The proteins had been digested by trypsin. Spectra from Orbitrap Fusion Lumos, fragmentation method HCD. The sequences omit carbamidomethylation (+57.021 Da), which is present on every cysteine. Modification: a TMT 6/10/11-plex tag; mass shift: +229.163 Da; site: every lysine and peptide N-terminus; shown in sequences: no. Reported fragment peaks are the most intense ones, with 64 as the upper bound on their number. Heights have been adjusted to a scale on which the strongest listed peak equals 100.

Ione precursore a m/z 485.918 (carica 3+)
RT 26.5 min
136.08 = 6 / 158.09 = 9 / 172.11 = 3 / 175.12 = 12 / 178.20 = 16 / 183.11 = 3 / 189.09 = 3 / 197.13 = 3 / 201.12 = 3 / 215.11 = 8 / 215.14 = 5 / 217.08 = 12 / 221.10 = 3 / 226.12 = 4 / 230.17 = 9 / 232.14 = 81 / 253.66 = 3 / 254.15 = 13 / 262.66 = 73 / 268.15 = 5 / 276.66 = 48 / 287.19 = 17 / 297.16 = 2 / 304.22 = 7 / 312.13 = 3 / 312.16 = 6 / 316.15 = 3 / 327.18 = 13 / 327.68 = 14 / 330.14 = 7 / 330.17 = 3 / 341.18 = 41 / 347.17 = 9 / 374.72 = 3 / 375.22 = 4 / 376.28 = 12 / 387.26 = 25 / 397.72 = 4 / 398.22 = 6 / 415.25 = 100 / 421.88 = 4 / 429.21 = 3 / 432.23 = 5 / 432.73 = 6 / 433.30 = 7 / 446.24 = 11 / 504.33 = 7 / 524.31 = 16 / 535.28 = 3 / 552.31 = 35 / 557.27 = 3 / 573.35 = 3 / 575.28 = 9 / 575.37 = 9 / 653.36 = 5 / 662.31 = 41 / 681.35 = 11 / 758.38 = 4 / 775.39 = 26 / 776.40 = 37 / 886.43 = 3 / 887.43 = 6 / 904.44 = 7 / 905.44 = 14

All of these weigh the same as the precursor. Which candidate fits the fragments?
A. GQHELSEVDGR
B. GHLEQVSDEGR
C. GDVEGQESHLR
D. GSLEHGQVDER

A, sequence GQHELSEVDGR. The b and y ions that match come to 15 for A, 5 for B, 2 for C and 2 for D.

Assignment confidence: confident, 99%
Annotated peaks: [(158.09, "y1-17"), (175.12, "y1"), (183.11, "internal-LS-18"), (189.09, "internal-SE-28"), (201.12, "internal-LS"), (215.11, "y2-17"), (217.08, "internal-SE"), (230.17, "whole tag"), (232.14, "y2"), (268.15, "b3-17^2+"), (276.66, "b3^2+"), (287.19, "b1"), (312.16, "internal-ELS-18"), (316.15, "internal-SEV"), (330.14, "y3-17"), (330.17, "internal-ELS"), (341.18, "b4^2+"), (347.17, "y3"), (387.26, "a2"), (397.72, "b5^2+"), (398.22, "b2-17"), (415.25, "b2"), (429.21, "y4-17"), (432.23, "b6-18^2+"), (446.24, "y4"), (524.31, "a3"), (535.28, "b3-17"), (552.31, "b3"), (557.27, "y5-18"), (575.28, "y5"), (653.36, "a4"), (662.31, "y6"), (681.35, "b4"), (775.39, "y7"), (886.43, "y8-18"), (904.44, "y8")]